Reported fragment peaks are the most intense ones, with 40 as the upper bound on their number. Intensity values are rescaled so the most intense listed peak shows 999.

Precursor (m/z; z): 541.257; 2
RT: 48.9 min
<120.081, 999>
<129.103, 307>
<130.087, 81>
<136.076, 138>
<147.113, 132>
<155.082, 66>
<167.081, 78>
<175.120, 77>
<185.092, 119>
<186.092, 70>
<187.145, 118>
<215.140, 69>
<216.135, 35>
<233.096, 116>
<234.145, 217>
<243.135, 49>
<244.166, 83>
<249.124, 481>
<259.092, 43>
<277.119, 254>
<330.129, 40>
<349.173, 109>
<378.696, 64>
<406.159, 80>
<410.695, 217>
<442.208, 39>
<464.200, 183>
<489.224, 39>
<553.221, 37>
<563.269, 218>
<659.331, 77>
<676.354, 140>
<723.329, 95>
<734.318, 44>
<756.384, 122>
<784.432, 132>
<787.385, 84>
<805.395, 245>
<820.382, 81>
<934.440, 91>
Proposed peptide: FEEIVDDSK [99%]
Modifications: none | Elemental formula: C47H72N10O19 | Matched intensity: 69% | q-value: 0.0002
Peak labels: {"120.081": "immonium F", "129.103": "y_1-H2O", "130.087": "y_1-NH3", "147.113": "y_1", "215.140": "int. EI-CO", "216.135": "y_2-H2O", "234.145": "y_2", "243.135": "int. EI", "249.124": "a_2", "259.092": "int. EE", "277.119": "b_2", "330.129": "int. VDD", "349.173": "y_3", "406.159": "b_3", "464.200": "y_4", "563.269": "y_5", "659.331": "y_6-NH3", "676.354": "y_6", "787.385": "y_7-H2O", "805.395": "y_7", "934.440": "y_8"}

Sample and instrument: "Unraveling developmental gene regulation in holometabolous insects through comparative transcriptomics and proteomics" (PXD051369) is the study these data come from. Sampled organism(s): Bombyx mori. Sample details: material: whole animal; time: pupa, day 3 post-pupation; stage: pupa. Digestion was done with trypsin. Acquisition: HCD on Orbitrap Exploris 480.